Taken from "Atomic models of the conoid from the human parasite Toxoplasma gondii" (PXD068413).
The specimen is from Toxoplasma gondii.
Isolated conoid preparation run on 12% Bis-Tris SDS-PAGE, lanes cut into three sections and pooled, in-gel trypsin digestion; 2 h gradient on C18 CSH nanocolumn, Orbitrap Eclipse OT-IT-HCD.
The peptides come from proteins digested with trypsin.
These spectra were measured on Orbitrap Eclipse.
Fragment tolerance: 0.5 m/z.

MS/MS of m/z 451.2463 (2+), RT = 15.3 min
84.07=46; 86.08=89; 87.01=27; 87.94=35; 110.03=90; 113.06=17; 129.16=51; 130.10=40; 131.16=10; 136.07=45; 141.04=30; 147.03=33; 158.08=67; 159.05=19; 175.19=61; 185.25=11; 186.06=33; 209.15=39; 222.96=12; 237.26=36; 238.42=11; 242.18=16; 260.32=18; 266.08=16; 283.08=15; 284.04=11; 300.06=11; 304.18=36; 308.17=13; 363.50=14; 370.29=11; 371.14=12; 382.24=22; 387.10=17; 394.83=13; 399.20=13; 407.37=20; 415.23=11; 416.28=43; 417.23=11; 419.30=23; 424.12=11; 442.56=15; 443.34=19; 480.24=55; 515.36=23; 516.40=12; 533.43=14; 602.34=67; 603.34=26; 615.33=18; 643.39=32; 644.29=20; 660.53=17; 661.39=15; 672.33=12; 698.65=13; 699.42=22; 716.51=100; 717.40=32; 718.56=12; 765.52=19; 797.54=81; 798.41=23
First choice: NANSVLQR (0.99)
Calculated mass: 900.4777 Da
Precursor error: +0.4 ppm
Share of listed intensity explained: 35%
Bond coverage: 5 of 7
Species: Toxoplasma gondii
Neutral mass: 900.478 Da
Order not shown by the fragments: N1-A2, L6-Q7
Assigned peaks:
84.07=46 ?; 86.08=89 imm(L/I); 87.01=27 ?; 87.94=35 ?; 110.03=90 ?; 113.06=17 ?; 129.16=51 ?; 130.10=40 ?; 131.16=10 ?; 136.07=45 ?; 141.04=30 ?; 147.03=33 ?; 158.08=67 a2; 159.05=19 ?; 175.19=61 y1; 185.25=11 ?; 186.06=33 b2; 209.15=39 ?; 222.96=12 ?; 237.26=36 ?; 238.42=11 ?; 242.18=16 ?; 260.32=18 ?; 266.08=16 ?; 283.08=15 b3-NH3; 284.04=11 ?; 300.06=11 b3; 304.18=36 ?; 308.17=13 ?; 363.50=14 ?; 370.29=11 ?; 371.14=12 ?; 382.24=22 ?; 387.10=17 b4; 394.83=13 ?; 399.20=13 ?; 407.37=20 ?; 415.23=11 ?; 416.28=43 y3; 417.23=11 y3+i; 419.30=23 ?; 424.12=11 ?; 442.56=15 parent-H2O²⁺; 443.34=19 ?; 480.24=55 ?; 515.36=23 y4; 516.40=12 ?; 533.43=14 ?; 602.34=67 y5; 603.34=26 y5+i; 615.33=18 ?; 643.39=32 ?; 644.29=20 ?; 660.53=17 ?; 661.39=15 ?; 672.33=12 ?; 698.65=13 ?; 699.42=22 y6-NH3 or a7; 716.51=100 y6; 717.40=32 y6+i; 718.56=12 ?; 765.52=19 ?; 797.54=81 ?; 798.41=23 ?